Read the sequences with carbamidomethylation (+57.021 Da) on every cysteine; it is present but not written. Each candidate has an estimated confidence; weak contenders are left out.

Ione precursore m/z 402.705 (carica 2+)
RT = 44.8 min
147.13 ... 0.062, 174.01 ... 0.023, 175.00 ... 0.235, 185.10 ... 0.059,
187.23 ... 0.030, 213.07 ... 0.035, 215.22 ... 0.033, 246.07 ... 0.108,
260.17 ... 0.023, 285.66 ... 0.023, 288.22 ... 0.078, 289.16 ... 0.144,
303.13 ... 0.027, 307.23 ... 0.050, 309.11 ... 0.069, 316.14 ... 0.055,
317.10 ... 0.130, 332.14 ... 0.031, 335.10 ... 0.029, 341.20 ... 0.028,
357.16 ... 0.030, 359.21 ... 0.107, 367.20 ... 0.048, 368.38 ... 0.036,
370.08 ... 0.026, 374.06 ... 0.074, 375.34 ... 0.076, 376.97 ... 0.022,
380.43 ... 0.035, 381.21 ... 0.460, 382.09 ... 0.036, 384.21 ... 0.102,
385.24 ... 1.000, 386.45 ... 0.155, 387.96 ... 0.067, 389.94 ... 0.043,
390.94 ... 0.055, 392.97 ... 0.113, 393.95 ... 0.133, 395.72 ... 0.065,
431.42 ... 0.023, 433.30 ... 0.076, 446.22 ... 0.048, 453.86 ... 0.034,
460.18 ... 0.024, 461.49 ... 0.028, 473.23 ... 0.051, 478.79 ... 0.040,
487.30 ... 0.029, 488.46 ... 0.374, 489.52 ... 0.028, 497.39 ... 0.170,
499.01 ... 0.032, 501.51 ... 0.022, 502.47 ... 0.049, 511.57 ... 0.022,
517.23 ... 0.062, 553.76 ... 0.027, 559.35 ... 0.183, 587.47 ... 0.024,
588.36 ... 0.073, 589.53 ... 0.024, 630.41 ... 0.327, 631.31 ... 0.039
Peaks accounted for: 147.13 a1, 175.00 b1 or y1, 246.07 b2, 288.22 y2, 289.16 a3, 317.10 b3, 341.20 y3-H2O, 359.21 y3, 393.95 prec-H2O 2+, 446.22 b4, 488.46 y4, 489.52 y4 iso1, 517.23 b5, 559.35 y5, 630.41 y6, 631.31 y6 iso1
Best candidate: [Carbamyl]-MAAEALR (confidence 90%)
Chemical formula: C32H57N11O11S
Residues the ladder does not order: L6-R7

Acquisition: The sample originates from Mus musculus. Experimental condition: strain: C57BL/6J; material: soleus muscle; treatment: hindlimb unloading. Protein cleavage by trypsin. Note that the instrument was LTQ Orbitrap Elite. Fragment masses are of low resolution, good to about 0.5 m/z.